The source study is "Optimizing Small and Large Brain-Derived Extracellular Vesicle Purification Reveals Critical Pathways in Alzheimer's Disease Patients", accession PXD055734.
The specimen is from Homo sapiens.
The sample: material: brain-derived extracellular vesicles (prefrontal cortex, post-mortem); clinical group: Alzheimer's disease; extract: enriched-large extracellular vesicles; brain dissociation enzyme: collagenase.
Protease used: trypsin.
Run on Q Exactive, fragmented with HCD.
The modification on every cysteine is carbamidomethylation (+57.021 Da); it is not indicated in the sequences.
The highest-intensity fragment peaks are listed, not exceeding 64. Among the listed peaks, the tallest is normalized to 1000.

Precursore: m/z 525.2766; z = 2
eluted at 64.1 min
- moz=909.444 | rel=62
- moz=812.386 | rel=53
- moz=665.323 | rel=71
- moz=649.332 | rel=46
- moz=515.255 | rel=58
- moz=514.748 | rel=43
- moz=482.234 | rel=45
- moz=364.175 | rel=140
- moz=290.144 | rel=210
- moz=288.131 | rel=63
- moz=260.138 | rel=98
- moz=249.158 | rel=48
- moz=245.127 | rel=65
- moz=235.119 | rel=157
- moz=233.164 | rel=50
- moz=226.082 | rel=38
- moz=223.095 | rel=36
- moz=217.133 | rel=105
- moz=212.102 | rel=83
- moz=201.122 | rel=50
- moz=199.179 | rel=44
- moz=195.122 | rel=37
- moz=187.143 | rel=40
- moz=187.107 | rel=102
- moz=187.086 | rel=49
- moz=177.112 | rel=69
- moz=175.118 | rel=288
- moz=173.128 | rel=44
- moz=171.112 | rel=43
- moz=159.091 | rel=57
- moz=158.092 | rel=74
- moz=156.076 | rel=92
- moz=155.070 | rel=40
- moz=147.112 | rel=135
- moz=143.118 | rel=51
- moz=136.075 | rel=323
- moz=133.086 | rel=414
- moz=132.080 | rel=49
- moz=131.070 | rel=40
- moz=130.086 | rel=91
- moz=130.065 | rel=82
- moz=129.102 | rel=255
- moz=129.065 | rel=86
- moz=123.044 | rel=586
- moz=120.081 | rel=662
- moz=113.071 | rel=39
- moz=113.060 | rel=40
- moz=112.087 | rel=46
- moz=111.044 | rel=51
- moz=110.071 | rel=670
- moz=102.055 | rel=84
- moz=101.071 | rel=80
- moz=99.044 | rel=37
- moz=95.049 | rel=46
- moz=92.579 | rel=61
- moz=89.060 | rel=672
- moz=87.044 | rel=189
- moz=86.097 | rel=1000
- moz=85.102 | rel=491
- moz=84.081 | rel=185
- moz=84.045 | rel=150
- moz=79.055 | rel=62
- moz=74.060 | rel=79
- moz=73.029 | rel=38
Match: TWLLQTCK - 0.90
Formula: C47H76N12O13S
Monoisotopic mass: 1048.5376 Da
Precursor error: +1.0 ppm
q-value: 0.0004
Source protein: Frizzled-7 (FZD7, O75084)
Residues: 502-509
Precursor neutral mass: 1048.539 Da
Order not shown by the fragments: T1-W2, L4-C7
Explained peaks: 86.097 is immonium L/I, 129.102 is y_1-H2O, 84.081 is immonium K-NH3, 84.045 is immonium Q-NH3, 147.112 is y_1, 260.138 is a_2, 130.086 is y_1-NH3, 101.071 is immonium Q, 74.060 is a_1, 288.131 is b_2, 159.091 is immonium W, 649.332 is y_5